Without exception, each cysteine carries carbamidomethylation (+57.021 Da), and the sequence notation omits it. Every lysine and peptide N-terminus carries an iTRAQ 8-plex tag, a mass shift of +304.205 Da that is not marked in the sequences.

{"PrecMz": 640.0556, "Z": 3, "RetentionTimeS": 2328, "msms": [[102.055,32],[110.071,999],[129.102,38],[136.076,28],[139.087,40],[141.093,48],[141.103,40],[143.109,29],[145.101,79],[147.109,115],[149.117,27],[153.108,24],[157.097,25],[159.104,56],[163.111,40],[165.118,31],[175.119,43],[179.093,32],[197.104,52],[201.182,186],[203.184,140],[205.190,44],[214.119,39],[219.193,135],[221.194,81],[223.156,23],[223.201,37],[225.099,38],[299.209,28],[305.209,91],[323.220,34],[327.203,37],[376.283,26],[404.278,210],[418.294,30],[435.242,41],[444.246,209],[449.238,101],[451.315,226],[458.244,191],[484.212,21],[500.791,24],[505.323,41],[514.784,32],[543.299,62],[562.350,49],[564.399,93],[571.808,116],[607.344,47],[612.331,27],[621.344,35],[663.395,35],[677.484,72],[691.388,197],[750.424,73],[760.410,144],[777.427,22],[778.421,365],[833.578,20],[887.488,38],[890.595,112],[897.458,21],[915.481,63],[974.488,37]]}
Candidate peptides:
1) VTGESHIGGVLLK: very strong
Modified residues: only the fixed ones; Chemical formula: C72[13C]14H148N22[15N]2O24; Monoisotopic mass: 1917.1509 Da; Explained intensity: 68%; Stretches of unproven order: none
Fragment ions:
451.315 y1 +K
564.399 y2 +L
677.484 y3 +L
833.578 y5 +GV
890.595 y6 +G
404.278 b1 +V
505.323 b2 +T
562.350 b3 +G
691.388 b4 +E
778.421 b5 +S
915.481 b6 +H
458.244 b6^2
514.784 b7^2 +I
543.299 b8^2 +G
571.808 b9^2 +G
621.344 b10^2 +V
760.410 b5-H2O
897.458 b6-H2O
449.238 b6-H2O^2
612.331 b10-H2O^2
376.283 a1
663.395 a4
750.424 a5
887.488 a6
129.102 internal GV-CO
157.097 internal GV
197.104 internal SH-CO
214.119 internal GGV
225.099 internal SH
327.203 internal IGGV
102.055 imm. E
110.071 imm. H
305.209 whole tag

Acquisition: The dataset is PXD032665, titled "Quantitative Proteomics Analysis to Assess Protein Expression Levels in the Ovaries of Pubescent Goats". Sample: Capra hircus. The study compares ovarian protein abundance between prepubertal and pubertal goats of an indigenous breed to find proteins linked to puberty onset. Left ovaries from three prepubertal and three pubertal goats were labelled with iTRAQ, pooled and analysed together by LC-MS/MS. Experimental condition: strain: Anhui white goat; material: ovary; itraq mix: prepubertal and pubertal ovaries. Protein cleavage by trypsin. Acquired on Q Exactive HF.